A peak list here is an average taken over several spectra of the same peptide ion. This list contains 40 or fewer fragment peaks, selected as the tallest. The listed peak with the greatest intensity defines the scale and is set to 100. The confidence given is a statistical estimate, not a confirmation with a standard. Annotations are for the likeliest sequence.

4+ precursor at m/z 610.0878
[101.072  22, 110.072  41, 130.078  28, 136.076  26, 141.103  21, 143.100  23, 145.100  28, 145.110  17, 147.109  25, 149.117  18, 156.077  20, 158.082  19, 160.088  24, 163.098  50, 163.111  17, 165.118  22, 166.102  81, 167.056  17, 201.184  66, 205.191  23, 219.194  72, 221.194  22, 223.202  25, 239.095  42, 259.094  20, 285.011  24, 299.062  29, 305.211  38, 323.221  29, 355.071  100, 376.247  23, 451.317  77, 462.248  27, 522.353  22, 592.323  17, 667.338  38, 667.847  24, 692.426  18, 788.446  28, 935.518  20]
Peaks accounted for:
ion	m/z
y1+ +K(itraq8)	451.317
y4+ +PSG	692.426
b1+ +(itraq8)-A	376.247
b5++	462.248
b9++	667.338
imm. Q	101.072
cleaved tag	305.211
b9++ 13C	667.847
Shortlist: {"(itraq8)-AFREDPQANPLTTPSGK(itraq8)": "90%"}
Elemental formula: C93[13C]14H173N29[15N]2O33; Calculated mass: 2436.3222 Da; Intensity explained: 21%; Protein: Dimethyl sulfoxide reductase DmsA (dmsA, P18775); Stretches of unproven order: F2-D5, P6-N9, P10-T13, P14-G16

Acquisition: The biological source of the sample is Escherichia coli. Fragmentation type: HCD.